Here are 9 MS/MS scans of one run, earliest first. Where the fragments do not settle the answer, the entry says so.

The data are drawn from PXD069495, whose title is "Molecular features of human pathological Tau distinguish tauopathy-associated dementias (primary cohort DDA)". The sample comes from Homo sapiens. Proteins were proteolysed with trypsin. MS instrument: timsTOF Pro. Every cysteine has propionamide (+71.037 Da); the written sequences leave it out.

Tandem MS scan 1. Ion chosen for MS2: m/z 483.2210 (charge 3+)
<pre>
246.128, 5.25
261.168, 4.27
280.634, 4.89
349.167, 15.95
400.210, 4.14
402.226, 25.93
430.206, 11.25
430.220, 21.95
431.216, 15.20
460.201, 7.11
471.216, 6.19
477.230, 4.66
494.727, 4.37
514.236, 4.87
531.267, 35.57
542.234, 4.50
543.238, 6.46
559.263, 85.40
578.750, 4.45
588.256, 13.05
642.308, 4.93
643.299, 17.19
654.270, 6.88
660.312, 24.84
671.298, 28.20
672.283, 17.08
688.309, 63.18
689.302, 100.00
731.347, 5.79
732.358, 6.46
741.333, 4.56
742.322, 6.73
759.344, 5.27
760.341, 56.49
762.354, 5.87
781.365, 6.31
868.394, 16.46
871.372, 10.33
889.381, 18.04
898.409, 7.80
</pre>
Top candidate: RSWEEAET[Dehydrated]QCR [85%]
Molecular formula: C59H90N20O21S | Precursor mass error: +7.0 ppm | Measured neutral mass: 1446.641 Da | Order not fixed by the main ion series: R1-W3, C10-R11
Fragment assignments: 349.167 y2 | 477.230 y3 | 280.634 y4++ | 689.302 y5 | 760.341 y6 | 889.381 y7 | 430.220 b3 | 559.263 b4 | 688.309 b5 | 759.344 b6 | 460.201 y3-NH3 | 543.238 y4-NH3 | 671.298 y5-H2O | 672.283 y5-NH3 | 542.234 b4-NH3 | 741.333 b6-H2O | 742.322 b6-NH3 | 871.372 b7-NH3 | 402.226 a3 | 531.267 a4 | 660.312 a5 | 731.347 a6

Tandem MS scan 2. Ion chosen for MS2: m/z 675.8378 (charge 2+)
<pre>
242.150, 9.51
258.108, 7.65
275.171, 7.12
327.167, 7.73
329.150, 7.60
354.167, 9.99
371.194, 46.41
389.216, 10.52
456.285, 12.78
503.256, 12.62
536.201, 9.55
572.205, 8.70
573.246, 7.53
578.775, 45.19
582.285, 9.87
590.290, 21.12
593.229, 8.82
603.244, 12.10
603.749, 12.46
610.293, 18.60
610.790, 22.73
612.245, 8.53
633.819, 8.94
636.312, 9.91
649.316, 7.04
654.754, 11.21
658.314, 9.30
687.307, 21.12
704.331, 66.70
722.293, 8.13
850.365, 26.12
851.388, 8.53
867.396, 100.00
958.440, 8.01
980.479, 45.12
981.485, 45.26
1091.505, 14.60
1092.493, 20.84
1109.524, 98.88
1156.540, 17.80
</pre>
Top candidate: LQEIYNSNNQK [99%]
Molecular formula: C57H91N17O21 | Precursor mass error: +2.6 ppm | Measured neutral mass: 1349.661 Da | Order not fixed by the main ion series: L1-Q2, Q10-K11
Fragment assignments: 275.171 y2 | 389.216 y3 | 503.256 y4 | 590.290 y5 | 704.331 y6 | 867.396 y7 | 980.479 y8 | 1109.524 y9 | 242.150 b2 | 371.194 b3 | 687.307 y6-NH3 | 850.365 y7-NH3 | 1091.505 y9-H2O | 1092.493 y9-NH3 | 610.293 y10-H2O++ | 354.167 b3-NH3 | 258.108 internal-QE | 610.790 y10-H2O++ isotope | 981.485 y8 isotope

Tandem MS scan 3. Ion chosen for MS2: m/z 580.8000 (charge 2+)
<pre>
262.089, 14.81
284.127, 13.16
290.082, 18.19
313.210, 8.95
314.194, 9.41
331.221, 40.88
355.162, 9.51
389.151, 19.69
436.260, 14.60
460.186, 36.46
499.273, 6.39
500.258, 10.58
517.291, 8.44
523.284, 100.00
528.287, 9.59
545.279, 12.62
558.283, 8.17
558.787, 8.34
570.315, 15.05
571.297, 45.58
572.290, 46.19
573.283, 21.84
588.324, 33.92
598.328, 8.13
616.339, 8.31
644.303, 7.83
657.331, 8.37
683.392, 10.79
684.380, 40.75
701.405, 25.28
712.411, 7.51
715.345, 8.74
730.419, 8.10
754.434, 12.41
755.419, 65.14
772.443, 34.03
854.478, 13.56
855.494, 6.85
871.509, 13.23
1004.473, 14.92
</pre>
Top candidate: N[Deamidated]CVAIAADRR [99%]
Molecular formula: C46H81N17O16S | Precursor mass error: +7.5 ppm | Measured neutral mass: 1159.585 Da | Order not fixed by the main ion series: none
Fragment assignments: 331.221 y2 | 517.291 y4 | 588.324 y5 | 701.405 y6 | 772.443 y7 | 871.509 y8 | 436.260 y8++ | 523.284 y9++ | 290.082 b2 | 389.151 b3 | 460.186 b4 | 644.303 b6 | 715.345 b7 | 313.210 y2-H2O | 314.194 y2-NH3 | 499.273 y4-H2O | 500.258 y4-NH3 | 570.315 y5-H2O | 571.297 y5-NH3 | 683.392 y6-H2O | 684.380 y6-NH3 | 754.434 y7-H2O | 755.419 y7-NH3 | 854.478 y8-NH3 | 262.089 a2 | 572.290 prec-NH3++

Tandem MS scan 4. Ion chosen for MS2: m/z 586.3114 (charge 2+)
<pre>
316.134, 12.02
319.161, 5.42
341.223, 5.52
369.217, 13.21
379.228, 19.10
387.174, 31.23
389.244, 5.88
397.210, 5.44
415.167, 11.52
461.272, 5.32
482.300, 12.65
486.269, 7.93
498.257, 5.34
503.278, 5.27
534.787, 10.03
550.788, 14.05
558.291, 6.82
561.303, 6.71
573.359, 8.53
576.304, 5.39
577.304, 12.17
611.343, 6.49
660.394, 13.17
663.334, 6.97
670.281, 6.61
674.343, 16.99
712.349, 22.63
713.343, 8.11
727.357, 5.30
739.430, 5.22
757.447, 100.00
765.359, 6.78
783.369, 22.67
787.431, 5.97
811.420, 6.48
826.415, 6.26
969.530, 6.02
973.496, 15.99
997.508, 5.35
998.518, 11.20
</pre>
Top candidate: AMT[Dehydrated]EPSALIEK [60%]; AMTE[Dehydrated]PSALIEK [30%]
Positional isomers that this scan does not fully resolve.
Measured neutral mass: 1170.608 Da
Fragment assignments under the best match: 389.244 y3 | 573.359 y5 | 660.394 y6 | 757.447 y7 | 379.228 y7++ | 969.530 y9 | 550.788 y10++ | 415.167 b4 | 670.281 b7 | 783.369 b8 | 739.430 y7-H2O | 765.359 b8-H2O | 387.174 a4 | 577.304 prec-H2O++ | 369.217 internal-PSAL | 482.300 internal-PSALI | 611.343 internal-PSALIE

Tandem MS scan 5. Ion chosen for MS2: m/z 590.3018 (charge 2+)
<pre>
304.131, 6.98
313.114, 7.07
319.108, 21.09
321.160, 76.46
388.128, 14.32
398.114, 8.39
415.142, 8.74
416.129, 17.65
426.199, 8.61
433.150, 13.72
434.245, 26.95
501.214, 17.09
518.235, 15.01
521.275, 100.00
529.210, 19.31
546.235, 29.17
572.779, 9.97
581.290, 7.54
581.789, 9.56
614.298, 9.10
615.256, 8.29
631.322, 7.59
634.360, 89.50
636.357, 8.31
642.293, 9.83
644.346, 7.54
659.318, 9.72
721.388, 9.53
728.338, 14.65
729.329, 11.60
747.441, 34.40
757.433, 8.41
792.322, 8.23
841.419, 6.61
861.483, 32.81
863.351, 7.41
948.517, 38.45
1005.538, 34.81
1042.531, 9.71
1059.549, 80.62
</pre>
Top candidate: CGSNLLSICK [99%]
Molecular formula: C48H86N14O16S2 | Precursor mass error: +8.7 ppm | Measured neutral mass: 1178.589 Da | Order not fixed by the main ion series: C9-K10
Fragment assignments: 321.160 y2 | 434.245 y3 | 521.275 y4 | 634.360 y5 | 747.441 y6 | 861.483 y7 | 948.517 y8 | 1005.538 y9 | 319.108 b3 | 433.150 b4 | 546.235 b5 | 659.318 b6 | 304.131 y2-NH3 | 415.142 b4-H2O | 416.129 b4-NH3 | 529.210 b5-NH3 | 642.293 b6-NH3 | 728.338 b7-H2O | 729.329 b7-NH3 | 841.419 b8-H2O | 518.235 a5 | 631.322 a6 | 581.290 prec-H2O++ | 581.789 prec-NH3++

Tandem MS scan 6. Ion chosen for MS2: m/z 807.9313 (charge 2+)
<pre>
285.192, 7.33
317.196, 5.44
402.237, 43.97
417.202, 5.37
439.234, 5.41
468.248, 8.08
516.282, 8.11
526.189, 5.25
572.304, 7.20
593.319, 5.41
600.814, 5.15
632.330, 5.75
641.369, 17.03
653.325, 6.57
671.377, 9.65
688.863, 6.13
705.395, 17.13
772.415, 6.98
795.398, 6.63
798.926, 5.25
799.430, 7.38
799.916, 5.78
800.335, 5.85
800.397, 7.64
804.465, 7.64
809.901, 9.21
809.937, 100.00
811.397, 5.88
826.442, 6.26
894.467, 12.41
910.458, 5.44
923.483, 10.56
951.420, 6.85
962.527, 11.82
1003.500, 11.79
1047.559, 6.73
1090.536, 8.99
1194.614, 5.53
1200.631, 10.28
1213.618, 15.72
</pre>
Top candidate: LSDVTHSAVFGVPASK [85%]
Molecular formula: C72H115N19O23 | Precursor mass error: +4.2 ppm | Measured neutral mass: 1613.848 Da | Order not fixed by the main ion series: L1-V4, T5-H6, S7-A8, F10-V12, P13-K16
Fragment assignments: 402.237 y4 | 705.395 y7 | 804.465 y8 | 962.527 y10 | 1200.631 y12 | 600.814 y12++ | 653.325 b6 | 811.397 b8 | 910.458 b9 | 1213.618 b12 | 798.926 prec-H2O++ | 799.430 prec-NH3++

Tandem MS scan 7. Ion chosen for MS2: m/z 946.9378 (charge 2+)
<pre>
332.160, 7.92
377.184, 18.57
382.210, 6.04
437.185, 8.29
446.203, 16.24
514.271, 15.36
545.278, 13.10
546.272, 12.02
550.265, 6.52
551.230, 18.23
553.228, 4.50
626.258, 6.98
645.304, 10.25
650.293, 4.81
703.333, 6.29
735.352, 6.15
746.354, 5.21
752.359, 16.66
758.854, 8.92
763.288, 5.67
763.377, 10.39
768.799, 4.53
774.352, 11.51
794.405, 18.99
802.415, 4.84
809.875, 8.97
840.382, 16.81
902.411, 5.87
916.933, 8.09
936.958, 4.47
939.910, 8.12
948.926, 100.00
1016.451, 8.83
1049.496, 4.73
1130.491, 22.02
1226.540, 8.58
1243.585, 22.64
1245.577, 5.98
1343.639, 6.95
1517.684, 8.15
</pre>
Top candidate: NVYCVINNQEMGFYK [99%]
Molecular formula: C84H125N21O25S2 | Precursor mass error: +0.7 ppm | Measured neutral mass: 1891.861 Da | Order not fixed by the main ion series: N1-V2, G12-K15
Fragment assignments: 514.271 y4 | 645.304 y5 | 774.352 y6 | 902.411 y7 | 1016.451 y8 | 1130.491 y9 | 1243.585 y10 | 758.854 y12++ | 840.382 y13++ | 377.184 b3 | 551.230 b4 | 650.293 b5 | 763.377 b6 | 1226.540 y10-NH3 | 746.354 b6-NH3 | 437.185 internal-VYC

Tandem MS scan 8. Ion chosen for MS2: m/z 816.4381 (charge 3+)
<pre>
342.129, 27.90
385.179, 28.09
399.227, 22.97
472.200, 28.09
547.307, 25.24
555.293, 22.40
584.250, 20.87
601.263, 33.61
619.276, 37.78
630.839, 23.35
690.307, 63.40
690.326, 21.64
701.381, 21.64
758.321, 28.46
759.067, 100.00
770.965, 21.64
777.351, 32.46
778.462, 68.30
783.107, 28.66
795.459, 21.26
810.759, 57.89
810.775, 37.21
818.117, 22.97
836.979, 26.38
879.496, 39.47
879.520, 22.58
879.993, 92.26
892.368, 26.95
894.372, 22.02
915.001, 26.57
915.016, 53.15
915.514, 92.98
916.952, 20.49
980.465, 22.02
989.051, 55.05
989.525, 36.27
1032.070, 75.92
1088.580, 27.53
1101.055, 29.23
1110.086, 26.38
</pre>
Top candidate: TAT[Dehydrated]ESFASDPILYRPVAVALDTK [15%]; T[Dehydrated]ATESFASDPILYRPVAVALDTK [15%]; TATE[Dehydrated]SFASDPILYRPVAVALDTK [10%]
Positional isomers that this scan does not fully resolve.
Measured neutral mass: 2446.292 Da
Fragment assignments under the best match: 547.307 y5 | 778.462 y14++ | 879.496 y16++ | 915.016 y17++ | 1032.070 y19++ | 385.179 b4 | 472.200 b5 | 619.276 b6 | 690.307 b7 | 777.351 b8 | 892.368 b9 | 601.263 b6-H2O | 810.759 prec-NH3+++ | 399.227 internal-VALD | 915.514 y17++ isotope

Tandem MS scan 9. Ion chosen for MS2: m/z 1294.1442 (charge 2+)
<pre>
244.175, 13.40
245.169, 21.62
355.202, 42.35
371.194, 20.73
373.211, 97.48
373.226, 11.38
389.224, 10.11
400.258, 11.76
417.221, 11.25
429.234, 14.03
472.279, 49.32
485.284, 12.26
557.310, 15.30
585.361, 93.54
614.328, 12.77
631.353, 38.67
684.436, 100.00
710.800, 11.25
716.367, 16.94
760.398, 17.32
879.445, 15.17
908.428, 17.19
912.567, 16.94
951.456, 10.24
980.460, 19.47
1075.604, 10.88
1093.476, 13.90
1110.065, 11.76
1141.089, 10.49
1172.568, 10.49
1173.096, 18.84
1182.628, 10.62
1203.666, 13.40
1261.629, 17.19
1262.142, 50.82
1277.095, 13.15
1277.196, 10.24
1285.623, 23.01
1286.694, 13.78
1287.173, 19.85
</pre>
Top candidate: LEQLFEM[Oxidation]ADQYQYQ[Deamidated]VVLVEPK [85%]; LEQLFEM[Oxidation]ADQYQ[Deamidated]YQVVLVEPK [5%]
Positional isomers that this scan does not fully resolve.
Molecular formula: C118H179N25O38S | Precursor mass error: +6.8 ppm | Measured neutral mass: 2586.274 Da | Order not fixed by the main ion series: L1-Q3, L4-F5, M7-D9, Q10-Y11, Y13-V15, E19-K21
Fragment assignments under the best match: 373.211 y3 | 472.279 y4 | 585.361 y5 | 684.436 y6 | 1075.604 y9 | 1203.666 y10 | 371.194 b3 | 631.353 b5 | 760.398 b6 | 1093.476 b9 | 355.202 y3-H2O | 614.328 b5-NH3 | 1262.142 prec-CH4SO++ | 1285.623 prec-NH3++